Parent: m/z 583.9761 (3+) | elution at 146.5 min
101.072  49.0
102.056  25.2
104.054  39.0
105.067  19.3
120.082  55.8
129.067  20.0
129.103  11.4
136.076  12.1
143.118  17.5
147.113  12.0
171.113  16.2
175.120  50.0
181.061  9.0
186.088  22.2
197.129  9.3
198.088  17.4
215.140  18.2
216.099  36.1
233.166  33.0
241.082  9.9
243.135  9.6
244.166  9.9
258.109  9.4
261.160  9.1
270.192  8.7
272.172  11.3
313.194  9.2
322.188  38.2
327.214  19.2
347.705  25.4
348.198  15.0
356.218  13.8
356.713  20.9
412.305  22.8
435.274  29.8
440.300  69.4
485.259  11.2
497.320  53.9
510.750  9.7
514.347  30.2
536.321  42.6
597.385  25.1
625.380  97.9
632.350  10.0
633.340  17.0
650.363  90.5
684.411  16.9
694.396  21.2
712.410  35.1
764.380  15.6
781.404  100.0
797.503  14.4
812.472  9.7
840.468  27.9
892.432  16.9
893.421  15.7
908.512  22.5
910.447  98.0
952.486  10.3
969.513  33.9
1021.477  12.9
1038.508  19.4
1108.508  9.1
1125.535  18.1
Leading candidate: RLGIGQSQEMNTLFR, probability 0.99
Modified residues: none | Calculated mass: 1748.8992 Da | Matched intensity: 87% | Observed mass: 1748.906 Da
Fragment assignments:
ion	m/z
imm. Q	101.072
imm. E	102.056
imm. M	104.054
imm. F	120.082
internal-LG-CO	143.118
internal-LG	171.113
y1	175.120
internal-GQ	186.088
internal-TL-H2O	197.129
internal-QS-H2O	198.088
internal-TL	215.140
internal-QS	216.099
internal-LF-CO	233.166
internal-QE	258.109
internal-LF	261.160
b2	270.192
b6²⁺	313.194
y2	322.188
b3	327.214
b7-H2O²⁺	347.705
b7-NH3²⁺	348.198
b7²⁺	356.713
a4	412.305
y3	435.274
b4	440.300
b9²⁺	485.259
b5	497.320
y8-H2O²⁺	510.750
y4	536.321
a6	597.385
b6	625.380
y5-H2O	632.350
y5-NH3	633.340
y5	650.363
b7-H2O	694.396
b7	712.410
y6-NH3	764.380
y6	781.404
a8	812.472
b8	840.468
y7-H2O	892.432
y7-NH3	893.421
y7	910.447
b9-NH3	952.486
b9	969.513
y8-NH3	1021.477
y8	1038.508
y9-NH3	1108.508
y9	1125.535

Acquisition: The sample comes from Homo sapiens. Proteins were digested with trypsin. Spectra were acquired by HCD fragmentation.